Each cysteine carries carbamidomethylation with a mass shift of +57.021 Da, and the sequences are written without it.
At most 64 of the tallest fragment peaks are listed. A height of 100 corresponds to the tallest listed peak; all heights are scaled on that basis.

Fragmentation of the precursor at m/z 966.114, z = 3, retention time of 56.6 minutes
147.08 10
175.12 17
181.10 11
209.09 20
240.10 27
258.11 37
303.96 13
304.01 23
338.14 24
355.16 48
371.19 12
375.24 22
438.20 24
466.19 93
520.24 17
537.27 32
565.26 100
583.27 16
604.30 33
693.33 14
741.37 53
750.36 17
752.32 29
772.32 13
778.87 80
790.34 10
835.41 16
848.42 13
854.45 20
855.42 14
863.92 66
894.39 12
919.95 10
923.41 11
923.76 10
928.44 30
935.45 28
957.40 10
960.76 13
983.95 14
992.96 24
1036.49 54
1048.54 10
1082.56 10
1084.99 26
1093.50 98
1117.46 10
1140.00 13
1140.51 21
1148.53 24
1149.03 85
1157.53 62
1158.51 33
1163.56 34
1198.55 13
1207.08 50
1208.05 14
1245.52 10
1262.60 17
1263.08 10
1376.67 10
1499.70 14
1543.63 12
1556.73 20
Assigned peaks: [(175.12, "y1"), (375.24, "y3"), (604.30, "y5"), (741.37, "y6"), (371.19, "y6^2"), (854.45, "y7"), (1082.56, "y9"), (1499.70, "y14"), (750.36, "y14^2"), (1556.73, "y15"), (778.87, "y15^2"), (835.41, "y16^2"), (863.92, "y17^2"), (928.44, "y18^2"), (992.96, "y19^2"), (1036.49, "y20^2"), (1093.50, "y21^2"), (1157.53, "y22^2"), (1207.08, "y23^2"), (583.27, "b5"), (855.42, "y17-NH3^2"), (983.95, "y19-H2O^2"), (1084.99, "y21-NH3^2"), (1148.53, "y22-H2O^2"), (1149.03, "y22-NH3^2"), (1198.55, "y23-NH3^2"), (209.09, "b2-H2O"), (338.14, "b3-H2O"), (466.19, "b4-H2O"), (565.26, "b5-H2O"), (894.39, "b8-H2O"), (240.10, "int. EQ-H2O"), (258.11, "int. EQ"), (355.16, "int. PEQ")]
Peptide candidates:
  EPEQVQNSEEGLGGGSSEDLLHNDTVR | 0.99
Bonds covered: 16 of 26 | Precursor neutral mass: 2895.320 Da

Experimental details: Sampled organism(s): Bos taurus. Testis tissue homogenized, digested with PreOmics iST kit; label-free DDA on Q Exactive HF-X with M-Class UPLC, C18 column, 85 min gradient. Sample conditions: material: testes parenchyma. Enzymatic digestion was performed using trypsin. Fragmentation by HCD.